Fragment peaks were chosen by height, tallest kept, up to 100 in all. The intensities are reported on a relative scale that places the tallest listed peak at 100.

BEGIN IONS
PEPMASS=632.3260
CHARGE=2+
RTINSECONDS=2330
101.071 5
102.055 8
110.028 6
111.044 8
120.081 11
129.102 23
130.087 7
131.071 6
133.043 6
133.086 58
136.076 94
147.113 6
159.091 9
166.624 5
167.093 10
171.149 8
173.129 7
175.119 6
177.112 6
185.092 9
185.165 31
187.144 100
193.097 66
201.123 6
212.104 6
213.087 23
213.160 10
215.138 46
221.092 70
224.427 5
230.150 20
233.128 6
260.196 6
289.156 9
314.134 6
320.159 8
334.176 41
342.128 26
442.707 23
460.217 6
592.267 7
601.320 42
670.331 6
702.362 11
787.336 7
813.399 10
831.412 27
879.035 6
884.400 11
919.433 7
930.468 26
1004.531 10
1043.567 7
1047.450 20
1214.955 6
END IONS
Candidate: GYLVETPDELK
Certainty: 0.99
Error: -1.6 ppm
Bond coverage: 7 of 10
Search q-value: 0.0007
Peak labels:
147.113	y_1
260.196	y_2
601.320	y_5
702.362	y_6
831.412	y_7
930.468	y_8
1043.567	y_9
221.092	b_2
334.176	b_3
129.102	y_1-H2O
130.087	y_1-NH3
813.399	y_7-H2O
193.097	a_2
185.092	PD-CO internal
185.165	LV-CO internal
213.087	PD internal
213.160	LV internal
314.134	TPD internal
342.128	PDE internal
102.055	immonium E
136.076	immonium Y

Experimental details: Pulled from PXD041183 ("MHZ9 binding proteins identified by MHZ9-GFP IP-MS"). The sample comes from Oryza sativa. Sample details: material: etiolated seedlings; treatment: ethylene; dose: 10 μL/L; time: 8 h ethylene, 2-day-old seedlings; extract: GFP-Trap immunoprecipitation. The peptides come from proteins digested with trypsin. Source instrument: Q Exactive.